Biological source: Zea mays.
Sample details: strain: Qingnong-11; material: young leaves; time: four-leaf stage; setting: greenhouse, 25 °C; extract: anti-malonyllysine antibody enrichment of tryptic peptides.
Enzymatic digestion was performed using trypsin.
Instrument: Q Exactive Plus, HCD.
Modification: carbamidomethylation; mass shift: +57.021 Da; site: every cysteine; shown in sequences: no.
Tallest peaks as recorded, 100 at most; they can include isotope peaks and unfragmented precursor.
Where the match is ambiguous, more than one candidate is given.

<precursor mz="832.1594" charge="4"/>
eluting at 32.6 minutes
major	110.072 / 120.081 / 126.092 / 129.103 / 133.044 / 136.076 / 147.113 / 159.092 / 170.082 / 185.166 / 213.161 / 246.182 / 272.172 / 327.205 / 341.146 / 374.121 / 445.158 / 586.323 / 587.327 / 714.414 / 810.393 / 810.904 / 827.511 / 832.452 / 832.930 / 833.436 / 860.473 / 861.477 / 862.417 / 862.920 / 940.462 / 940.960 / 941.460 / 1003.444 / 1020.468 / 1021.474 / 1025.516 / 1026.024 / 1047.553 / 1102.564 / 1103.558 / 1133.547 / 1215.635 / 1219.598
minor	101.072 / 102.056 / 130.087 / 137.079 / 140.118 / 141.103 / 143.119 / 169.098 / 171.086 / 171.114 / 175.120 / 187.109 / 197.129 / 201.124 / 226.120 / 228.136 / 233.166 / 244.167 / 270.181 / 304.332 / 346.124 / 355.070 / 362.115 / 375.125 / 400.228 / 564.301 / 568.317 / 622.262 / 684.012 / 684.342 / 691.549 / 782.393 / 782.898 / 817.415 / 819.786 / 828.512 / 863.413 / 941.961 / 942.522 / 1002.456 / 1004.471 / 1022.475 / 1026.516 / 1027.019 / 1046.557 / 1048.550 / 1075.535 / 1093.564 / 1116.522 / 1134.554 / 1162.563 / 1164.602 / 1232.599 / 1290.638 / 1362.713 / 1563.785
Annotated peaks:
Q immonium	101.072
E immonium	102.056
F immonium	120.081
y1-H2O	129.103
y1-NH3	130.087
C(cam) immonium	133.044
Y immonium	136.076
Y immonium isotope	137.079
y1	147.113
a2	185.166
b2	213.161
internal-PGA	226.120
y2	246.182
internal-PGAD	341.146
internal-CSN	362.115
y6-H2O	568.317
y6	586.323
y6 isotope	587.327
y7	714.414
y14^2+	782.393
y14^2+ isotope	782.898
y8	827.511
y8 isotope	828.512
y15^2+	862.417
y15^2+ isotope	862.920
y15^2+ 2nd isotope	863.413
y17^2+	940.462
y17^2+ isotope	940.960
y17^2+ 2nd isotope	941.460
y17^2+ 3rd isotope	941.961
y9	942.522
b9-H2O	1002.456
b9-NH3	1003.444
b9	1020.468
b9 isotope	1021.474
b9 2nd isotope	1022.475
y10	1102.564
y10 isotope	1103.558
b10-NH3	1116.522
b10	1133.547
b10 isotope	1134.554
y11	1215.635
b11	1232.599
y12	1362.713
y14	1563.785
Proposed peptides:
1. LVYTNDQGEIVK(+86.00)GVCSNFLCDLKPGADVK 99%
Molecular formula: C144H229N37O49S2; Measured neutral mass: 3324.608 Da; Residues whose order the peaks leave open: L1-V2, Y3-E9, G13-V14, S16-N17, P24-D27